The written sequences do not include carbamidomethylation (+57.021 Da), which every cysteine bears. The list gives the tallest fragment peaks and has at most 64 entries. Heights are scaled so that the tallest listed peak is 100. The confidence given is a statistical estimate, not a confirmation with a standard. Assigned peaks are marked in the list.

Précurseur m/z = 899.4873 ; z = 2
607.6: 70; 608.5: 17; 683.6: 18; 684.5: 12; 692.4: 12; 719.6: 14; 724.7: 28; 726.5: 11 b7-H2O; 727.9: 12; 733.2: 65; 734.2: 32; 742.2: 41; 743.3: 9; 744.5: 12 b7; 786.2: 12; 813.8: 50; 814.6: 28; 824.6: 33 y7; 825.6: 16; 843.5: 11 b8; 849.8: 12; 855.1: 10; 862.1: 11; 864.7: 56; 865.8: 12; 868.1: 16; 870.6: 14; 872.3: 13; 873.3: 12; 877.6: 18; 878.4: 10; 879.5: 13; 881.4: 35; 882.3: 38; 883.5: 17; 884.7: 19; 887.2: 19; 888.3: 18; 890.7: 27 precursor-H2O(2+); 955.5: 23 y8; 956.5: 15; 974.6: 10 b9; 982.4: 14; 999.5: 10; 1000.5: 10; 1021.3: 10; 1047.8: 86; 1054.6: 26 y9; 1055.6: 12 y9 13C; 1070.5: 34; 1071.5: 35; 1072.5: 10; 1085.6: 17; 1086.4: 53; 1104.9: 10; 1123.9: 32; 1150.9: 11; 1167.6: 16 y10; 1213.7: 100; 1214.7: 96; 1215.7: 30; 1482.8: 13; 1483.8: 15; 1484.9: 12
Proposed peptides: {"TTSDLLIVMSNLYSLK": "good, 90%"}
PTMs: none; Chemical formula: C80H136N18O26S; Calculated mass: 1796.9594 Da; Error: +0.4 ppm; Bond coverage: 4 of 15; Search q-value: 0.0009; Observed mass: 1796.960 Da; Stretches of unproven order: T1-L6, S10-K16

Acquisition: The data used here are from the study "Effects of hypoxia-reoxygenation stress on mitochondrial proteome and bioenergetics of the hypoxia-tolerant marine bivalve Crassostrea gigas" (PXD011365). This one is from Magallana gigas. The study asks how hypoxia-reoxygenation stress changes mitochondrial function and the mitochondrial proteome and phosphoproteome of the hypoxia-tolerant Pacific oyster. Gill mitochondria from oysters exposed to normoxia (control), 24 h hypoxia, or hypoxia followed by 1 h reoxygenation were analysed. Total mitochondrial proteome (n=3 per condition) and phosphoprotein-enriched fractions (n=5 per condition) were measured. Sample details: material: gill mitochondria; extract: phosphoprotein-enriched mitochondrial proteins. The protein sample was treated with trypsin for digestion. Fragment m/z values are accurate only to about 0.5.